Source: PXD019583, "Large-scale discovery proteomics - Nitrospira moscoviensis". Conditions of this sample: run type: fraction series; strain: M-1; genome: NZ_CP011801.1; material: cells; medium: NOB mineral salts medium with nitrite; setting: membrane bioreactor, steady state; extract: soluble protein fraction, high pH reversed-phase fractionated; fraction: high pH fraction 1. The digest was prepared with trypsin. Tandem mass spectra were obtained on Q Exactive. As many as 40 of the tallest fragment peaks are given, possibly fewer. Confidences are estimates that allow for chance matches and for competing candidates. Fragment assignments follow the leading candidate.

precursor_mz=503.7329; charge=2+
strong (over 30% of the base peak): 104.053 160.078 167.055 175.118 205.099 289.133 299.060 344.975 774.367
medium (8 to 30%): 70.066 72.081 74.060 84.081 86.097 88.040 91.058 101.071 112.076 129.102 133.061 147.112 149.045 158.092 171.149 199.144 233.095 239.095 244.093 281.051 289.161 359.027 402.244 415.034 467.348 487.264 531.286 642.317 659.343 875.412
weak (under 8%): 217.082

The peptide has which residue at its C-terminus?
Arginine (R).

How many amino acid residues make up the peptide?
8 amino acid residues.

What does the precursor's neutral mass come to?
Multiplying (m/z − 1.00728) by 2 gives a neutral mass of 1005.451 Da.

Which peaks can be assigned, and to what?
[(175.118, "y1+ +R"), (289.161, "y2+ +N"), (402.244, "y3+ +L"), (531.286, "y4+ +E"), (659.343, "y5+ +Q"), (774.367, "y6+ +D"), (875.412, "y7+ +T"), (233.095, "b2+ +MT"), (158.092, "y1-NH3+"), (642.317, "y5-NH3+"), (205.099, "a2+"), (217.082, "int. TD"), (244.093, "int. DQ"), (74.060, "immonium T"), (86.097, "immonium L/I"), (88.040, "immonium D"), (101.071, "immonium Q"), (104.053, "immonium M")]

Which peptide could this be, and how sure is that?
MTDQELNR
Match confidence: confident